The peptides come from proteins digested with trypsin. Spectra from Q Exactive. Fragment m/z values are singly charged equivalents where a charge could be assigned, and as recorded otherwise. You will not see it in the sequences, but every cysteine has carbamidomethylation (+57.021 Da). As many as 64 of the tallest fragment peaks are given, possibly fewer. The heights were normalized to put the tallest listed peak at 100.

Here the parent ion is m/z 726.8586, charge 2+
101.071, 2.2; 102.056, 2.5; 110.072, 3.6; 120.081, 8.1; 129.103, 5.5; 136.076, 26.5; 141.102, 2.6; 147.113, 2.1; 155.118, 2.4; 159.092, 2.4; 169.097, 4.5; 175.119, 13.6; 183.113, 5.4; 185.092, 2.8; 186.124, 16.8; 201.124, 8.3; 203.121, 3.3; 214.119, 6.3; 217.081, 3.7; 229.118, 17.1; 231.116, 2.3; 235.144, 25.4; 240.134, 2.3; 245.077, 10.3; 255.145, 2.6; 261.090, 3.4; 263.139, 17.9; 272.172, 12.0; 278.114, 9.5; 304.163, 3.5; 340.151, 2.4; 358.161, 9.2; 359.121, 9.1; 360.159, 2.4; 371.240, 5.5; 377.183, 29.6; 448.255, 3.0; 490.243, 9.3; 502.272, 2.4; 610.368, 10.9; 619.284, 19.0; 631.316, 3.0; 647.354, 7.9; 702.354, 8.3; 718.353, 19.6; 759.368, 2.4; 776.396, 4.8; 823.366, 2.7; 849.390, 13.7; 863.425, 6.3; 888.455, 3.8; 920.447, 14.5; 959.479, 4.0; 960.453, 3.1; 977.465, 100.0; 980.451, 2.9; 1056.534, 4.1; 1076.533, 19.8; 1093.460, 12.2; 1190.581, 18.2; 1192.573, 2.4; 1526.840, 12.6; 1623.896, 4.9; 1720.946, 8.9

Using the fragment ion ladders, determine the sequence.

Converting the precursor at m/z 726.8586 (2+) to neutral mass gives 1451.703 Da.

Series: y; read from: C-terminus; start: water plus a proton (19.018):
y1 175.119: +156.101 = R
y2 272.172: +97.053 = P
y3 371.240: +99.068 = V
y5 647.354: +276.114 = possibly E + F
y6 776.396: +129.042 = E
y7 863.425: +87.029 = S
y8 920.447: +57.022 = G
y9 977.465: +57.018 = G
y10 1076.533: +99.068 = V
y11 1190.581: +114.048 = N
Last y ion to MH+: 262.13 = possibly V + Y

b-ion series, N-terminus onward, starting at 1.007 (a proton):
b2 263.139: +262.132 = possibly V + Y
b3 377.183: +114.044 = N

From these steps alone: (262.132 Da)NVGGSE(276.114 Da)VPR.

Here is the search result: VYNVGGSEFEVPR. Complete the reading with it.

- VY: calculated 262.132, observed 262.132
- FE: calculated 276.111, observed 276.114
Its calculated mass is 1451.704 Da, and the precursor gives 1451.703.

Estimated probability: 99%
Fragment matches: 175.12 = y1, 272.17 = y2, 371.24 = y3, 647.35 = y5, 776.40 = y6, 863.43 = y7, 920.45 = y8, 977.47 = y9, 1076.53 = y10, 1190.58 = y11, 263.14 = b2, 377.18 = b3, 255.15 = y2-NH3, 759.37 = y6-NH3, 960.45 = y9-NH3, 360.16 = b3-NH3, 235.14 = a2, 718.35 = precursor-NH3^2, 186.12 = internal NV-CO, 201.12 = internal EV-CO, 214.12 = internal NV, 217.08 = internal SE, 229.12 = internal EV, 278.11 = internal YN, 102.06 = immonium E, 120.08 = immonium F, 136.08 = immonium Y